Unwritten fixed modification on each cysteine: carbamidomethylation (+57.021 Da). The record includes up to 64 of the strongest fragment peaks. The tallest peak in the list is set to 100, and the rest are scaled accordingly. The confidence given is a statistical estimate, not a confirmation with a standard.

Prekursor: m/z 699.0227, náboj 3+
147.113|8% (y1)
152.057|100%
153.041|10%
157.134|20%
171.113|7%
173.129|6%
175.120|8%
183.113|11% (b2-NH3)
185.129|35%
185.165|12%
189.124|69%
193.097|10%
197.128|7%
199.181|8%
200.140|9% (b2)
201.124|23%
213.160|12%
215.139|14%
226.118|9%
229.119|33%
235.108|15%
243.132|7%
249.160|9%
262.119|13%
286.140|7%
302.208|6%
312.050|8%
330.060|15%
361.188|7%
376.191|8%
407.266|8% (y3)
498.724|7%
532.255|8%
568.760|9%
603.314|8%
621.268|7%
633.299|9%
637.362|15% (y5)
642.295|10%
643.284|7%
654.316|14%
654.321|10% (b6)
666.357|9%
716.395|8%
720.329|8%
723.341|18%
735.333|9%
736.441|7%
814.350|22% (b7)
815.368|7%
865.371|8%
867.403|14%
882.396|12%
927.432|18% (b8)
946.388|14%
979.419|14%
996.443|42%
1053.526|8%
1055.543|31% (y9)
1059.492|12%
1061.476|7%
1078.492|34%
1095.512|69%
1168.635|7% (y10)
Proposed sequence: KADNPQCLLGDFVTEFLK
Chance of being right: 90%
PTMs: only the fixed ones
Elemental formula: C94H147N23O29S
Theoretical neutral mass: 2094.0456 Da
Precursor error: +0.3 ppm
Cleavages seen: 8 of 17
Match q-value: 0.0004
Organism: Mus musculus
Residues whose order the peaks leave open: K1-A2, D3-Q6, G10-V13, T14-E15, F16-L17

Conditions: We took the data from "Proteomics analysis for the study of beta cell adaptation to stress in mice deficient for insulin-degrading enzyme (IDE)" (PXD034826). The biological source of the sample is Mus musculus. Sample conditions: strain: NOD; material: pancreatic islets. For digestion, trypsin was used. Instrument used: timsTOF. The software merged each recognised isotope cluster into one peak at charge 1.